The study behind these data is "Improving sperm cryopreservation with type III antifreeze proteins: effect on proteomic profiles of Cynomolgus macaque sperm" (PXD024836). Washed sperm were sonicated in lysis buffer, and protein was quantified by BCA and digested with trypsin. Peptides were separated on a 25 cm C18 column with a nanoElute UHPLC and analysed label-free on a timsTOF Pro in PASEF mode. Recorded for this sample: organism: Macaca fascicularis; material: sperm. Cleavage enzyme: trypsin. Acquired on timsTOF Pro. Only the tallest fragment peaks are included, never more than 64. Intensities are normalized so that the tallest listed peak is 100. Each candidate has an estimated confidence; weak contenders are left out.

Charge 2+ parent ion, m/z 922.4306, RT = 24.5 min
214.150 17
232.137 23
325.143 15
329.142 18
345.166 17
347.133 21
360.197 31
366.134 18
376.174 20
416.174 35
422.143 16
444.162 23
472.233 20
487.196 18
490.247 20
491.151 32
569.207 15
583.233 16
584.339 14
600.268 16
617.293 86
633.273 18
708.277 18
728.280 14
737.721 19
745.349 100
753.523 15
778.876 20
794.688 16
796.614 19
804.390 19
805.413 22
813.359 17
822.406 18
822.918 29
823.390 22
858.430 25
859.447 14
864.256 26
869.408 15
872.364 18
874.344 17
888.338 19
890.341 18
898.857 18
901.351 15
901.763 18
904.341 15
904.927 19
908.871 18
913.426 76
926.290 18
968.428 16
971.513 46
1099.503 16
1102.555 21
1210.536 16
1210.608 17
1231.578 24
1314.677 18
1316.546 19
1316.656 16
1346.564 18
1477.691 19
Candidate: EASQAEQELLQQEQGR (high)
Modified residues: none
Calculated mass: 1842.8708 Da
Cleavages seen: 8 of 15
Observed mass: 1842.847 Da
Order taken from the database: E1-S3, A5-E8, Q12-E13, G15-R16
Interpreted peaks: 232.137 = y2 | 329.142 = internal-QAE | 360.197 = y3 | 416.174 = b4 | 600.268 = y5-NH3 | 617.293 = y5 | 745.349 = y6 | 778.876 = y13²⁺ | 858.430 = y7 | 913.426 = precursor-H2O²⁺ | 968.428 = b9-H2O | 971.513 = y8 | 1099.503 = b10 | 1210.536 = b11-NH3 | 1210.608 = y10-H2O